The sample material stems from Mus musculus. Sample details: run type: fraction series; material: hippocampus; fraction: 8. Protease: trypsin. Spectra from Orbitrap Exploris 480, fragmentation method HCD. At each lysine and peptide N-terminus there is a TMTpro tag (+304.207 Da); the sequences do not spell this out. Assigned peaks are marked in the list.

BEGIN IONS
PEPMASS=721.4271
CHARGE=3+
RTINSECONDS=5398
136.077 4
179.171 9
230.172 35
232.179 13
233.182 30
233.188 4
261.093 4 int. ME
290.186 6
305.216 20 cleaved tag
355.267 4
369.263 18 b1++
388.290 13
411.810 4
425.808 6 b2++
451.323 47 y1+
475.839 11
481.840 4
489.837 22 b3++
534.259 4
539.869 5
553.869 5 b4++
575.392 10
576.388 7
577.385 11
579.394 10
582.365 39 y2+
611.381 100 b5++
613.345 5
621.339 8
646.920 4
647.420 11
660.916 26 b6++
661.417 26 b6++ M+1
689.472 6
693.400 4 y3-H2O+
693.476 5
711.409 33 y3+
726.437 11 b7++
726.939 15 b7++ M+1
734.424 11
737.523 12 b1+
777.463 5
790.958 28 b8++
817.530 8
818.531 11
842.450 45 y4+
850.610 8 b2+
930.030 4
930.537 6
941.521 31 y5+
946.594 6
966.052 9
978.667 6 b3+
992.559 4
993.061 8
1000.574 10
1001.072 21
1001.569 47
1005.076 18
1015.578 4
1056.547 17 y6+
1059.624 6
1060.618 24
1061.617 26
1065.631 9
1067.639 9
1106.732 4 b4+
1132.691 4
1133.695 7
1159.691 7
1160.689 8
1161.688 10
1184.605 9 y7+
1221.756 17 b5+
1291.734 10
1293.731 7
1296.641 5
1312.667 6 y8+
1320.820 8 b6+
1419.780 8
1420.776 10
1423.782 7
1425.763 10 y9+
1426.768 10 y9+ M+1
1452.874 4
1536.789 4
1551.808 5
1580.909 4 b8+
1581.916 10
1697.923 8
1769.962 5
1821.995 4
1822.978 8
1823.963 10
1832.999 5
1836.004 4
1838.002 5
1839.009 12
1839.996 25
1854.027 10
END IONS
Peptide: KLQQDVMEMK
Chance of being right: 99%
Formula: C76[13C]21H167N17[15N]6O26S2 | Error: +8.0 ppm | Matched intensity: 47% | Neutral mass: 2161.259 Da | Order taken from the database: none